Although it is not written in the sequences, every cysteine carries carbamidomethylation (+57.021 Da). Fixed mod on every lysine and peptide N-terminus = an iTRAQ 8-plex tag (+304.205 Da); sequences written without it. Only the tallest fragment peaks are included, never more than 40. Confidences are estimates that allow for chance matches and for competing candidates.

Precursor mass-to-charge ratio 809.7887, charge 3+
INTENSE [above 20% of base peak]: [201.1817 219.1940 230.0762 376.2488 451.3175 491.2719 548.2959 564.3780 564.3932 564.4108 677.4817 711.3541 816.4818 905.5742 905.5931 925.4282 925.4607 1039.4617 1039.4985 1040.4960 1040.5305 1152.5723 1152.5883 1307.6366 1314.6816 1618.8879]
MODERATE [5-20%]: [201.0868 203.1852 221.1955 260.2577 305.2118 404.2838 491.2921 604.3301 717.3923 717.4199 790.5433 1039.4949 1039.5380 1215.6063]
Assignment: ADGYVDNLAEAVDLLLK [very high, 99%]
Elemental formula: C95[13C]14H179N25[15N]2O34 | Monoisotopic mass: 2426.3518 Da | Explained intensity: 49% | Backbone bonds with an ion: 11 of 16 | Protein's organism: Felis catus
Peak labels: y1 at 451.3175, y2 at 564.4108, y3 at 677.4817, y5 at 905.5931, b1 at 376.2488, b2 at 491.2719, b3 at 548.2959, b4 at 711.3541, b6 at 925.4607, b7 at 1039.4985, b8 at 1152.5883, internal AE at 201.0868, internal DN at 230.0762, tag ion at 305.2118, b7 isotope at 1040.4960

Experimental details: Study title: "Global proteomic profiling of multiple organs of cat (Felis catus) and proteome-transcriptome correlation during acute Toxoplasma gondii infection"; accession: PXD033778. Species of origin: Felis catus. Recorded for this sample: time: 7 days post-infection. Enzyme: trypsin. Mass spectrometer used: TripleTOF 5600.